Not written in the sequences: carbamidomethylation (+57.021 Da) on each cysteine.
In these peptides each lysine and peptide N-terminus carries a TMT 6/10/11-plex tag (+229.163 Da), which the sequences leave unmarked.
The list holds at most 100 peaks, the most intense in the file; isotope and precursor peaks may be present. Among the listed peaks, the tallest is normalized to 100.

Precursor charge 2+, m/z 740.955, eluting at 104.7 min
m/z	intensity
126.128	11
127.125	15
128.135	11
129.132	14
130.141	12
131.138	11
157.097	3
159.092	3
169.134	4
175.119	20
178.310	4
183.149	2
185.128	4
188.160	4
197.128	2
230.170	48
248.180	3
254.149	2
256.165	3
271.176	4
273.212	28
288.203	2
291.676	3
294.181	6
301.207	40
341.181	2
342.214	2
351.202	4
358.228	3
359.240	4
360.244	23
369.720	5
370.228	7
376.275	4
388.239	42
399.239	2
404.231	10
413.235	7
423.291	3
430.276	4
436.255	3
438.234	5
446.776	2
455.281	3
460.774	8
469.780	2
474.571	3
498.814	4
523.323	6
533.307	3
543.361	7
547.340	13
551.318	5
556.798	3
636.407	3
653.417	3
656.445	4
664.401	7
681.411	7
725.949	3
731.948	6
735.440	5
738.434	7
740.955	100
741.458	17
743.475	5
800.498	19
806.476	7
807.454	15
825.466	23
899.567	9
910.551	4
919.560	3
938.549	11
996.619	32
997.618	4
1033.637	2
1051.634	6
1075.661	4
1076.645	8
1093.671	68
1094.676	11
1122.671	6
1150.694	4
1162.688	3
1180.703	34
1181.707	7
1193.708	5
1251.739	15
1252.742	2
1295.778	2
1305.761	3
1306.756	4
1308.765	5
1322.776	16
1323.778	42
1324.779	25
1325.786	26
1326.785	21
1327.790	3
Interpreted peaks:
  175.119 y1
  288.203 y2
  359.240 y3
  430.276 y4
  543.361 y5
  656.445 y6
  743.475 y7
  800.498 y8
  899.567 y9
  996.619 y10
  498.814 y10++
  1093.671 y11
  547.340 y11++
  1180.703 y12
  301.207 b1
  388.239 b2
  681.411 b5
  738.434 b6
  825.466 b7
  938.549 b8
  1051.634 b9
  1122.671 b10
  1193.708 b11
  271.176 y2-NH3
  342.214 y3-NH3
  1075.661 y11-H2O
  1076.645 y11-NH3
  1162.688 y12-H2O
  370.228 b2-H2O
  807.454 b7-H2O
  273.212 a1
  360.244 a2
  653.417 a5
  910.551 a8
  1094.676 a10
  731.948 precursor-H2O++
  740.955 precursor++
  157.097 internal VG
  169.134 internal PV-CO
  185.128 internal LA
  197.128 internal PV
  254.149 internal PVG
  256.165 internal LAA
  294.181 internal PPV
  341.181 internal PVGS
  351.202 internal PPVG
  438.234 internal PPVGS
  551.318 internal PPVGSI
  230.170 tag ion
  126.128 tag reporter
  127.125 tag reporter
  128.135 tag reporter
  129.132 tag reporter
  130.141 tag reporter
  131.138 tag reporter
  741.458 precursor++ 13C
  997.618 y10 13C
  1181.707 y12 13C
Suggested sequence: ASPPVGSILAAIR (high)
Formula: C64[13C]4H118N17[15N]O18; Monoisotopic mass: 1479.8976 Da; Share of listed intensity explained: 73%; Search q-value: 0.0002; Protein match: Triokinase/FMN cyclase (Tkfc, Q8VC30); Protein positions: 82-94; Precursor neutral mass: 1479.895 Da; Specificity: one end was not made by the enzyme; Order taken from the database: none

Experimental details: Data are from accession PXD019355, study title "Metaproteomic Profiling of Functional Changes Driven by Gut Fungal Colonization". The sample comes from Mus musculus. Gnotobiotic mice were colonized with a bacterial consortium, a fungal consortium, both, or kept germ-free to study how gut fungi change the host proteome. Jejunal tissue was analysed with TMT 6-plex labelling, with several samples mixed in each run. Recorded for this sample: material: jejunal tissue. Digested with trypsin. Tandem mass spectra were obtained on Orbitrap Fusion Lumos by means of HCD fragmentation.